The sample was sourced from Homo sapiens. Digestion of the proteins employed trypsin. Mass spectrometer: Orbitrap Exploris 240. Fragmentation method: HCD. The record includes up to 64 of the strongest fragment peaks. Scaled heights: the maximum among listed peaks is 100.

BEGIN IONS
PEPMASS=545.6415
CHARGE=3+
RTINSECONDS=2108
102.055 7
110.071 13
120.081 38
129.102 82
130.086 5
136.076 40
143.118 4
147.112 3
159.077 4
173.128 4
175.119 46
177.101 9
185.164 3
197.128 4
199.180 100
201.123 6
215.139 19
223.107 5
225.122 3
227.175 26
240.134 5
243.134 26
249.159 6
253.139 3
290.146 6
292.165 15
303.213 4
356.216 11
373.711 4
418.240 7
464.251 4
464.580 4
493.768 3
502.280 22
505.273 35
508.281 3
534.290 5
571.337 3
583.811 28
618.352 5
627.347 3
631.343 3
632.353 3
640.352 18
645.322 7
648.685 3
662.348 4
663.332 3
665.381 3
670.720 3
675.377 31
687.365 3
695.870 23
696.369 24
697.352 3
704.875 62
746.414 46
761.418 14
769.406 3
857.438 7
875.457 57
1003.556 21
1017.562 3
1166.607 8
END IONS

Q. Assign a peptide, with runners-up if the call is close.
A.
- LIELYKEAGISKDR, probability 99%

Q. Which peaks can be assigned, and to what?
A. [(102.055, "imm(E)"), (136.076, "imm(Y)"), (173.128, "int. IS-CO"), (175.119, "y(1)"), (199.180, "a(2)"), (201.123, "int. IS"), (215.139, "int. IE-CO"), (225.122, "int. IE-H2O"), (227.175, "b(2)"), (243.134, "int. IE"), (253.139, "y(4)(2+)"), (290.146, "y(2)"), (292.165, "int. YK"), (356.216, "b(3)"), (373.711, "y(7)(2+)"), (418.240, "y(3)"), (493.768, "y(9)-NH3(2+)"), (502.280, "y(9)(2+)"), (505.273, "y(4)"), (534.290, "int. ELYK"), (583.811, "y(10)(2+)"), (618.352, "y(5)"), (631.343, "y(11)-H2O(2+)"), (640.352, "y(11)(2+)"), (675.377, "y(6)"), (695.870, "y(12)-H2O(2+)"), (696.369, "y(12)-H2O(2+) M+1"), (704.875, "y(12)(2+)"), (746.414, "y(7)"), (761.418, "y(13)(2+)"), (857.438, "y(8)-H2O"), (875.457, "y(8)"), (1003.556, "y(9)"), (1017.562, "b(9)"), (1166.607, "y(10)")]

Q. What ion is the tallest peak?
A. m/z 199.180 is a(2): the first 2 residues (LI), charge 1+, minus CO.

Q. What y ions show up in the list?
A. y1, y2, y3, y4, y5, y6, y7, y8, y9, y10, y11, y12 and y13.

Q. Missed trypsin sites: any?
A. Missed after K6 and K12; count 2.